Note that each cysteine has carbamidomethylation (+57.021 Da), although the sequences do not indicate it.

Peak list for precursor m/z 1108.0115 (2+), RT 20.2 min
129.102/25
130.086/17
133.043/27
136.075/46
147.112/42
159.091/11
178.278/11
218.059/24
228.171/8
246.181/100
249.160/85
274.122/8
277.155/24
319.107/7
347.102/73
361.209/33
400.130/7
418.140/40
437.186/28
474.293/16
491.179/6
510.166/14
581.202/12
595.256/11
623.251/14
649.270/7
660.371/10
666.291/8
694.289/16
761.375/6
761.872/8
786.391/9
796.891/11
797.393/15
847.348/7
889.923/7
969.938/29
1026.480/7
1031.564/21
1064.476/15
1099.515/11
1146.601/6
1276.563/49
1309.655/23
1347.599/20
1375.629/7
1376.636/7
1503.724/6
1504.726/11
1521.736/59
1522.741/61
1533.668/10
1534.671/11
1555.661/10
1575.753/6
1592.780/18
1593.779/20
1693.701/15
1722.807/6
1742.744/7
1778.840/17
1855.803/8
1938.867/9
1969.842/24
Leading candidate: YICGEAPDYDRSQWLDVK - firm
Modifications: only the fixed ones
Formula: C98H143N25O32S
Mass error: +1.5 ppm
Share of listed intensity explained: 81%
Bonds covered: 13 of 17
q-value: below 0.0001
Taxon: Mus musculus
Observed mass: 2214.008 Da
Stretches of unproven order: G4-E5, P7-D8, R11-Q13
Matched peaks: 129.102: y1-H2O, 130.086: y1-NH3, 133.043: immonium C(cam), 136.075: immonium Y, 147.112: y1, 159.091: immonium W, 218.059: int(CG), 228.171: y2-H2O, 246.181: y2, 249.160: a2, 274.122: int(IC), 277.155: b2, 347.102: int(CGE), 361.209: y3, 418.140: int(CGEA), 437.186: b3, 474.293: y4, 491.179: int(PDYD), 595.256: a5, 623.251: b5, 660.371: y5, 666.291: a6, 694.289: b6, 761.375: y12²⁺, 761.872: y12²⁺+i, 796.891: y13²⁺, 797.393: y13²⁺+i, 889.923: y15²⁺, 969.938: y16²⁺, 1026.480: y17²⁺, 1031.564: y8, 1146.601: y9, 1309.655: y10, 1503.724: y12-H2O, 1504.726: y12-H2O+i, 1521.736: y12, 1522.741: y12+i, 1555.661: b13, 1575.753: y13-NH3, 1592.780: y13, 1593.779: y13+i, 1778.840: y15, 1938.867: y16, 1969.842: b16

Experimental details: The biological source of the sample is Mus musculus. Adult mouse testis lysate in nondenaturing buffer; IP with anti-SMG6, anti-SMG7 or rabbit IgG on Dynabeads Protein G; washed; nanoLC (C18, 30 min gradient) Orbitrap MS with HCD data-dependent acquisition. Protein cleavage by trypsin. Data were collected with HCD fragmentation on LTQ Orbitrap Elite.